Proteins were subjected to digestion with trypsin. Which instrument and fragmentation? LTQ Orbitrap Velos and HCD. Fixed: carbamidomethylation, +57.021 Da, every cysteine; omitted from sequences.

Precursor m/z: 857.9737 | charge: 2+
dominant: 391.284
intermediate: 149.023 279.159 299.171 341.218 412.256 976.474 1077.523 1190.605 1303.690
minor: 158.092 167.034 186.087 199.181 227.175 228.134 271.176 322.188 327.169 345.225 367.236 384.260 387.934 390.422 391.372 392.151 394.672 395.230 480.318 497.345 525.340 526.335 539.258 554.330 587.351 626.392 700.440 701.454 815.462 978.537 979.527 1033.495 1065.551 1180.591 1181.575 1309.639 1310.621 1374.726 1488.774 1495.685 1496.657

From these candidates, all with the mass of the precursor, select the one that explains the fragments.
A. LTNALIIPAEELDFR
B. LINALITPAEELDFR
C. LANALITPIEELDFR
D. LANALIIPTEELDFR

The answer is LINALITPAEELDFR, option B. Matching the b and y ions to the spectrum gives 3 for A, 11 for B, 2 for C and 2 for D.

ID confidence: high, 99%
Peak labels:
| m/z | ion |
|---|---|
| 322.188 | y2 |
| 976.474 | y8 |
| 1077.523 | y9 |
| 1190.605 | y10 |
| 1303.690 | y11 |
| 1374.726 | y12 |
| 1488.774 | y13 |
| 227.175 | b2 |
| 341.218 | b3 |
| 412.256 | b4 |
| 525.340 | b5 |
| 158.092 | y1-NH3 |
| 395.230 | b4-NH3 |
| 199.181 | a2 |
| 384.260 | a4 |
| 497.345 | a5 |
| 186.087 | internal-NA |
| 228.134 | internal-IN |
| 299.171 | internal-INA |